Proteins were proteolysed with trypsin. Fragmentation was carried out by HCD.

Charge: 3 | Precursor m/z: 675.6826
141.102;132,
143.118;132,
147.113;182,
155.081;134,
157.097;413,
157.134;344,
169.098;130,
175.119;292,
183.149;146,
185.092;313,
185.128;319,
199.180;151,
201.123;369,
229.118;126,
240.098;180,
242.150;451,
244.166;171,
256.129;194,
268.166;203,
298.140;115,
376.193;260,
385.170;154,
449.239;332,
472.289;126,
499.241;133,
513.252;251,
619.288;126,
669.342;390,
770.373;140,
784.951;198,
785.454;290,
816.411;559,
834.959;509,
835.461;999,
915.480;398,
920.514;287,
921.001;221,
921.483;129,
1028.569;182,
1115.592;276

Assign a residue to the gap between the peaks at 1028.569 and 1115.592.
The step is 87.023; serine (S) has residue mass 87.032 and matches it.

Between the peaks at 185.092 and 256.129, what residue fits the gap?
The match is alanine (A): gap 71.037, residue mass 71.037.

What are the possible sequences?
SPAELFQHSIVFGVHNSR
Confidence: confident

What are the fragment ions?
  157.097 a2
  175.119 y1
  185.092 b2
  256.129 b3
  298.140 int PAE
  376.193 y3
  385.170 b4
  449.239 y8-H2O^2
  499.241 b9^2
  513.252 y4
  669.342 y6
  816.411 y7
  915.480 y8
  1028.569 y9
  1115.592 y10

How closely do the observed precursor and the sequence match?
Theoretical m/z = 675.6815, thus error = +1.6 ppm.